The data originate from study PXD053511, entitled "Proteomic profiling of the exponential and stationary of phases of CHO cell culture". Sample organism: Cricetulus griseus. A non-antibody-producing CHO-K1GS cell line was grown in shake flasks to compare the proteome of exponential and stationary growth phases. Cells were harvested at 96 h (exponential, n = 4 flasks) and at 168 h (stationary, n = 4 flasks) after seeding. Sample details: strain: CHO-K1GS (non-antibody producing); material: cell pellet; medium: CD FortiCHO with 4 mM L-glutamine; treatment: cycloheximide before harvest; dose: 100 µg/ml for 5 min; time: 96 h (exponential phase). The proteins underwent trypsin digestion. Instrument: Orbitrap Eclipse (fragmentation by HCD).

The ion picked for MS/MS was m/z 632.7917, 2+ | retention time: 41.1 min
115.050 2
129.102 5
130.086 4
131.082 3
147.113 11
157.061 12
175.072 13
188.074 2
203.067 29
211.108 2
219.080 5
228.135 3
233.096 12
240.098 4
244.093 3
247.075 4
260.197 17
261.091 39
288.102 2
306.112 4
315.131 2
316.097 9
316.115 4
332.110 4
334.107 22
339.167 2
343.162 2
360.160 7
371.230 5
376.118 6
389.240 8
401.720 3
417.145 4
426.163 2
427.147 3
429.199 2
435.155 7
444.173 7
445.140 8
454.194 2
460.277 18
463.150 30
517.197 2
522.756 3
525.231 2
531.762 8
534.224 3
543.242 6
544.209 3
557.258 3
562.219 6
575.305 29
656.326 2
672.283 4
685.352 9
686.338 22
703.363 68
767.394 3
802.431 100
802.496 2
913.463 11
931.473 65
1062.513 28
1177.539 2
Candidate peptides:
1. SDMEVQDAELK [very high]
Modified residues: none
Share of listed intensity explained: 90%
Backbone bonds with an ion: 10 of 10
Protein match: Proliferation-associated protein 2G4 (Pa2g4, G3HRK0)
Position in protein: 345-355
Species: Cricetulus griseus
Precursor neutral mass: 1263.569 Da
Stretches of unproven order: none
Labelled peaks:
129.102 → y1-H2O+
130.086 → y1-NH3+
147.113 → y1+
175.072 → a2+
203.067 → b2+
219.080 → internal-DM-CO
228.135 → internal-VQ
233.096 → internal-ME-CO
244.093 → internal-QD
247.075 → internal-DM
260.197 → y2+
261.091 → internal-ME
306.112 → a3+
315.131 → internal-QDA
316.097 → b3-H2O+
316.115 → internal-DAE
334.107 → b3+
343.162 → internal-VQD
360.160 → internal-MEV
371.230 → y3-H2O+
376.118 → internal-DME
389.240 → y3+
401.720 → y7++
429.199 → internal-DAEL
435.155 → a4+
444.173 → internal-QDAE
445.140 → b4-H2O+
460.277 → y4+
463.150 → b4+
522.756 → y9-H2O++
531.762 → y9++
534.224 → a5+
544.209 → b5-H2O+
562.219 → b5+
575.305 → y5+
685.352 → y6-H2O+
686.338 → y6-NH3+
703.363 → y6+
802.431 → y7+
913.463 → y8-H2O+
931.473 → y8+
1062.513 → y9+
1177.539 → y10+